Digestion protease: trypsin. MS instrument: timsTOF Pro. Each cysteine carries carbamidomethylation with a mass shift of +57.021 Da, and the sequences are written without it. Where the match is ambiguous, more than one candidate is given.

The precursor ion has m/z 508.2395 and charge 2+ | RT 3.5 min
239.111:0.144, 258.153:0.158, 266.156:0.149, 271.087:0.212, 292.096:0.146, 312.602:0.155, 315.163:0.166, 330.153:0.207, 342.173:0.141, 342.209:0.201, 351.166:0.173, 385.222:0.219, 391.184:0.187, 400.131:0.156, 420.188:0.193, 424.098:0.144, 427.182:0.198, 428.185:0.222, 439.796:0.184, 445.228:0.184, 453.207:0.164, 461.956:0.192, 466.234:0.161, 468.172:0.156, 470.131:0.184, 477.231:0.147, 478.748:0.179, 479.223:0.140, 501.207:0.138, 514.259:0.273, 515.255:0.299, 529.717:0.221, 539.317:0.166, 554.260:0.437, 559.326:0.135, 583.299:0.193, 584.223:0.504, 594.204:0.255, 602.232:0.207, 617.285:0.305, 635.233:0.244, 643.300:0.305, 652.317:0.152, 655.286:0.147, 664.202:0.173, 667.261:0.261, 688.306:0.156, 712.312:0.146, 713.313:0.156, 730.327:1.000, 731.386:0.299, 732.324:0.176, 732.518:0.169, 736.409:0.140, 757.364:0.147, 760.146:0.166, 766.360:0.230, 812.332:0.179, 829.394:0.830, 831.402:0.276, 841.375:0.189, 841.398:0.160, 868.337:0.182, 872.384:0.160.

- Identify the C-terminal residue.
  Lysine, written K.

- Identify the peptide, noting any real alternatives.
  WVSETHEK (confident)

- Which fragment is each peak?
  730.33: y6
829.39: y7
643.30: y5
514.26: y4
713.31: y6-NH3
712.31: y6-H2O

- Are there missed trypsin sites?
  No missed sites.

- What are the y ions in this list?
  y4, y5, y6 and y7.

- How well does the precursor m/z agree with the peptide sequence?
  The calculated m/z equals 508.2458; accordingly, the error equals -12.4 ppm.